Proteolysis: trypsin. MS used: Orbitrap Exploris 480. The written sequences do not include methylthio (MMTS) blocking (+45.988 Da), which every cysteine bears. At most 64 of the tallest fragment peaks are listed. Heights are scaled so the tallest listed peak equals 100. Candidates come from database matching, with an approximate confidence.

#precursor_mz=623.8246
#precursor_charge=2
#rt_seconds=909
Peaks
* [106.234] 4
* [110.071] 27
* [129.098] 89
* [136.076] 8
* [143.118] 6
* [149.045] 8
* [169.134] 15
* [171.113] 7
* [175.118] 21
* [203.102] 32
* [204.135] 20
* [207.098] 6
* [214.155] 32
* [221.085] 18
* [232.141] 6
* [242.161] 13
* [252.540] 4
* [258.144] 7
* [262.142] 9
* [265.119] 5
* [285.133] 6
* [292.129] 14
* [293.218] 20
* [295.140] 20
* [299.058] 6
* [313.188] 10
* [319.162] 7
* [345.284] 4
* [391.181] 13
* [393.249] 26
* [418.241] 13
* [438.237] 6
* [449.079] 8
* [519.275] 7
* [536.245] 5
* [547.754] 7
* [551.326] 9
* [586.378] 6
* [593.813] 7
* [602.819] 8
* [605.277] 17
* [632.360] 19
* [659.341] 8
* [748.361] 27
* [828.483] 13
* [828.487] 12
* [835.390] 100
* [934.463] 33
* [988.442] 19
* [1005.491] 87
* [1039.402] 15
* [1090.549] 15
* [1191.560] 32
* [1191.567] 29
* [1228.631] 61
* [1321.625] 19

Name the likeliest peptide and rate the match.
#1 QIAVSSQDSVGR (very strong)

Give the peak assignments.
175.118 [y1]; 232.141 [y2]; 418.241 [y4]; 748.361 [y7]; 835.390 [y8]; 934.463 [y9]; 1005.491 [y10]; 313.188 [b3]; 214.155 [a2]; 258.144 [internal AVS]

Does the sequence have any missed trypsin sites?
Missed cleavages: none.

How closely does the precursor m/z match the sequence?
The calculated m/z equals 623.8229; accordingly, the error equals +2.7 ppm.